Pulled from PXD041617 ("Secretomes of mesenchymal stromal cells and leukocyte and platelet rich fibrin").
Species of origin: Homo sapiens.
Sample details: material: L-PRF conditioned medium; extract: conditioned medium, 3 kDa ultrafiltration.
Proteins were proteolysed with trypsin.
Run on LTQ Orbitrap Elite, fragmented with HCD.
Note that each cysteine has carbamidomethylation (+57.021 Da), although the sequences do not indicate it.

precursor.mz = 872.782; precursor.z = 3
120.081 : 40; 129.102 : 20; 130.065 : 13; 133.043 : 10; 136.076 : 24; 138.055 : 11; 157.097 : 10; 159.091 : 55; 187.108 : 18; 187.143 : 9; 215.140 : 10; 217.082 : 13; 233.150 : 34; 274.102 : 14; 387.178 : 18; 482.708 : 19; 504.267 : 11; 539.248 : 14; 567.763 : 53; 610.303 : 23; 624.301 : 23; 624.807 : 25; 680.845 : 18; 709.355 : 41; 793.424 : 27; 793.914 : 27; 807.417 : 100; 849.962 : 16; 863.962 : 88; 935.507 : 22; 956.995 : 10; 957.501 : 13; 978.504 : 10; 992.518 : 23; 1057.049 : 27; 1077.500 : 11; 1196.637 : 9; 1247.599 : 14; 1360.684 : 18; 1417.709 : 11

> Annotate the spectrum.
y2+ 233.15 | y5+ 504.27 | b8++ 482.71 | b9+ 1077.50 | b9++ 539.25 | b10++ 567.76 | b11+ 1247.60 | b11++ 624.30 | b12+ 1360.68 | b12++ 680.85 | b13+ 1417.71 | b13++ 709.36 | b15++ 807.42 | b16++ 863.96 | b17++ 957.00 | b18++ 992.52 | b19++ 1057.05 | y2-H2O+ 215.14 | internal VG-CO 129.10 | internal VG 157.10 | internal DT 217.08 | internal GDT 274.10 | W immonium 159.09 | b11++ isotope 624.81 | b17++ isotope 957.50

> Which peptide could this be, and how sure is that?
ERGPEEEHLGILGPVIWAEVGDTI
Estimated confidence: near certain